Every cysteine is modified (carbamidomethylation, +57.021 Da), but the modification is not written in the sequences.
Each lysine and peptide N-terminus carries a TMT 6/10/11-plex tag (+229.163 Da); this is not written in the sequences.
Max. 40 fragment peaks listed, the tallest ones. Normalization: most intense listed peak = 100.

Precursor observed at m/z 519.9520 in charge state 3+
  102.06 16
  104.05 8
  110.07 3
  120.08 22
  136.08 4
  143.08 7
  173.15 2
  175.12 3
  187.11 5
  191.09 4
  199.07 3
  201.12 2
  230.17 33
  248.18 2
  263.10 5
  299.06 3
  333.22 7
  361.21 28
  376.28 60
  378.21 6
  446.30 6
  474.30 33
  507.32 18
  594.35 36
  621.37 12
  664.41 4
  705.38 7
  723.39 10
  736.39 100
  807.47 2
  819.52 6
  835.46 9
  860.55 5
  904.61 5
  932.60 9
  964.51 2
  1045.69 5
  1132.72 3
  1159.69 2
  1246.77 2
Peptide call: MIFDVESMK
Reliability: confident, 99%
Modified residues: only the fixed ones | Precursor error: -0.4 ppm | Explained intensity: 83% | Bond coverage: 8 of 8 | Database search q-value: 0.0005 | Protein match: Poly [ADP-ribose] polymerase 1 (PARP1, P09874) | Location: 675-683 | Taxon: Homo sapiens | Precursor neutral mass: 1556.834 Da
Peaks accounted for:
ion	m/z
imm(E)	102.06
imm(M)	104.05
imm(F)	120.08
intact tag	230.17
internal-FD	263.10
a1	333.22
b1	361.21
y1	376.28
a2	446.30
b2	474.30
y2	507.32
y3	594.35
b3	621.37
y4-H2O	705.38
y4	723.39
b4	736.39
a5	807.47
b5	835.46
b6	964.51

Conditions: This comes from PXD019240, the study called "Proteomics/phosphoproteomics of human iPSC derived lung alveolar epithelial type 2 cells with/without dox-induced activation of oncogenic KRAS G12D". Sample origin: Homo sapiens. Experimental condition: strain: iPSC line with NKX2-1 GFP and SFTPC tdTomato reporters; material: iPSC-derived alveolar epithelial type 2 cells; genotype: doxycycline-inducible KRAS G12D in AAVS1; extract: whole proteome; tmt mix: doxycycline vs vehicle. Protein cleavage by trypsin. Run on Q Exactive HF-X. Peaks come from MaxQuant's processed lists, in which most multiply charged fragments are given as 1+.